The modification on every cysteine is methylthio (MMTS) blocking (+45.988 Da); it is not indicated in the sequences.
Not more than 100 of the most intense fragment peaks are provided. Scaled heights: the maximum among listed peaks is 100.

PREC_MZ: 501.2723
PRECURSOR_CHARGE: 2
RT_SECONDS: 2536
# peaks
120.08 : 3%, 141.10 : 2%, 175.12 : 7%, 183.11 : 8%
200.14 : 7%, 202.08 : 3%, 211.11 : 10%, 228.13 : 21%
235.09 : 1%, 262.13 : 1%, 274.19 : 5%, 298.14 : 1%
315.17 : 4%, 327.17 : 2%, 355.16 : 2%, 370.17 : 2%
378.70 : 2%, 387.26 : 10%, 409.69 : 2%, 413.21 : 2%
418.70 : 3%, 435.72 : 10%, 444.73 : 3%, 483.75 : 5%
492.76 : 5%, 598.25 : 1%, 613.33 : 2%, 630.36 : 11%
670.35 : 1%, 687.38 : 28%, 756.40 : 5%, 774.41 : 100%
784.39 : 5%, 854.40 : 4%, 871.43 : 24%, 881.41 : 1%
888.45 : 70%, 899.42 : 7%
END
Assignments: y1 +R = 175.12; y2 +V = 274.19; y5 +QDL = 630.36; y6 +G = 687.38; y7 +S = 774.41; y8 +N = 888.45; y8(2+) = 444.73; b2 +IN = 228.13; b3 +S = 315.17; y5-NH3 = 613.33; y6-NH3 = 670.35; y7-H2O = 756.40; y7-H2O(2+) = 378.70; y8-NH3 = 871.43; y8-H2O(2+) = 435.72; b2-NH3 = 211.11; b3-NH3 = 298.14; b4-NH3 = 355.16; b6-NH3 = 598.25; a2 = 200.14; parent-NH3(2+) = 492.76; internal NS = 202.08
Proposed sequence: INSGQDLVR
Reliability: 0.35
Alternative assignments: INSGQDIVR - 0.30; LNSGQDLVR - 0.30
Precursor neutral mass: 1000.530 Da

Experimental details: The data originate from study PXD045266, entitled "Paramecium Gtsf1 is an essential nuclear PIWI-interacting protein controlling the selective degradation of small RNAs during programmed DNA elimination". Biological source: Paramecium triaurelia. Cleaved with trypsin. Instrument: LTQ Orbitrap Elite.